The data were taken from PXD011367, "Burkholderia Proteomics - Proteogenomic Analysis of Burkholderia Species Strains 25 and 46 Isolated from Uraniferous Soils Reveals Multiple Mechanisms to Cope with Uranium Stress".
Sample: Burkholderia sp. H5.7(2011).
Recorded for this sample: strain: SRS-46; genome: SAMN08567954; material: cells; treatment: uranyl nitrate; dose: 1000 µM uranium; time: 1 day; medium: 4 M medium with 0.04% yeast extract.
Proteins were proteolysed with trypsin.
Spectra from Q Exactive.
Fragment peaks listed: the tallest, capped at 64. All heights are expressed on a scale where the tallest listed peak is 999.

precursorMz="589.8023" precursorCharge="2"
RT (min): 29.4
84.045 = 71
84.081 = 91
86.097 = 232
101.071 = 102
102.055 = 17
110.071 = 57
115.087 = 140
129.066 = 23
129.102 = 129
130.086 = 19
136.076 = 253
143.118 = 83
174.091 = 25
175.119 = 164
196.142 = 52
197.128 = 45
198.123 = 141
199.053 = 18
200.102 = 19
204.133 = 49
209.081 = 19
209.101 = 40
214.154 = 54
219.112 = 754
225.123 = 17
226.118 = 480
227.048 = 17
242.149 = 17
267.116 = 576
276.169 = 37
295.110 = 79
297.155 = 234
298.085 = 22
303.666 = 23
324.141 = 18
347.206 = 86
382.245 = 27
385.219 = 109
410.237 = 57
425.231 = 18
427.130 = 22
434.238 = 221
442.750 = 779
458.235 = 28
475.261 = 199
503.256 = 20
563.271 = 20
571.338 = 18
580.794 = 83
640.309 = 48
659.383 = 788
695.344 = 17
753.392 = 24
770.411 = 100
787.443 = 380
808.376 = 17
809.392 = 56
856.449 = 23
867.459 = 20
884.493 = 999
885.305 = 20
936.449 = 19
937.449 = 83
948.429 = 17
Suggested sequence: YMPQAIQATR [99%]
PTMs: none
Calculated monoisotopic mass: 1177.5914 Da
Intensity explained: 75%
Bond coverage: 7 of 9
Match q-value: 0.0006
Fragment ions:
84.045 = 71 (immonium Q-NH3)
84.081 = 91 (?)
86.097 = 232 (immonium L/I)
101.071 = 102 (immonium Q)
102.055 = 17 (?)
110.071 = 57 (?)
115.087 = 140 (?)
129.066 = 23 (?)
129.102 = 129 (?)
130.086 = 19 (?)
136.076 = 253 (immonium Y)
143.118 = 83 (?)
174.091 = 25 (?)
175.119 = 164 (y1)
196.142 = 52 (?)
197.128 = 45 (?)
198.123 = 141 (int. PQ-CO)
199.053 = 18 (?)
200.102 = 19 (int. QA)
204.133 = 49 (?)
209.081 = 19 (?)
209.101 = 40 (?)
214.154 = 54 (int. IQ-CO)
219.112 = 754 (?)
225.123 = 17 (?)
226.118 = 480 (int. PQ)
227.048 = 17 (?)
242.149 = 17 (int. IQ)
267.116 = 576 (a2)
276.169 = 37 (y2)
295.110 = 79 (b2)
297.155 = 234 (int. PQA)
298.085 = 22 (?)
303.666 = 23 (?)
324.141 = 18 (?)
347.206 = 86 (y3)
382.245 = 27 (?)
385.219 = 109 (y7-H2O 2+)
410.237 = 57 (int. PQAI)
425.231 = 18 (?)
427.130 = 22 (?)
434.238 = 221 (y8-NH3 2+)
442.750 = 779 (y8 2+)
458.235 = 28 (y4-NH3)
475.261 = 199 (y4)
503.256 = 20 (?)
563.271 = 20 (?)
571.338 = 18 (?)
580.794 = 83 (parent-H2O 2+)
640.309 = 48 (?)
659.383 = 788 (y6)
695.344 = 17 (?)
753.392 = 24 (?)
770.411 = 100 (y7-NH3)
787.443 = 380 (y7)
808.376 = 17 (?)
809.392 = 56 (?)
856.449 = 23 (?)
867.459 = 20 (y8-NH3)
884.493 = 999 (y8)
885.305 = 20 (?)
936.449 = 19 (?)
937.449 = 83 (?)
948.429 = 17 (?)